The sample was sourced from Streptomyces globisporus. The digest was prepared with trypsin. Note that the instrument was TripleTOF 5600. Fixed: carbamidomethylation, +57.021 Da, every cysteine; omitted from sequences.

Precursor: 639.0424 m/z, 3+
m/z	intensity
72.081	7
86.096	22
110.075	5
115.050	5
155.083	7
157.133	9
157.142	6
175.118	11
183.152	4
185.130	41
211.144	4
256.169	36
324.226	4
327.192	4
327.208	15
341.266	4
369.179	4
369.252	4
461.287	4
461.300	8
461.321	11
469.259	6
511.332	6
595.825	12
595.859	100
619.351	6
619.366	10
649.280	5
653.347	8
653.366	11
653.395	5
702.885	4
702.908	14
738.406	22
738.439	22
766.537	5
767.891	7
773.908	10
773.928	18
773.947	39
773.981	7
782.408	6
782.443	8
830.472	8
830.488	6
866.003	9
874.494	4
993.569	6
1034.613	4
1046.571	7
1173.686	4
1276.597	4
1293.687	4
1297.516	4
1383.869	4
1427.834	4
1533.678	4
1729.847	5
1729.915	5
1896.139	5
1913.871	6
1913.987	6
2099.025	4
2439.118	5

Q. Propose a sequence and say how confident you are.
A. IAALAAVDPGDVLPRPLAR
Certainty: 99%

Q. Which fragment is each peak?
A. y1+ 175.118, y8++ 461.300, y11++ 595.859, y12++ 653.366, y13++ 702.908, y14++ 738.439, y15++ 773.947, y16++ 830.488, y17++ 866.003, b2+ 185.130, b3+ 256.169, b4+ 369.252, b6+ 511.332, y11-NH3+ 1173.686, a2+ 157.133, internal PG 155.083, internal LP-CO 183.152, internal LP 211.144, internal AALA 327.208, internal VDPG 369.179, imm V 72.081, imm L/I 86.096

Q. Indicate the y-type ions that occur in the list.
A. y1, y8, y11, y12, y13, y14, y15, y16 and y17.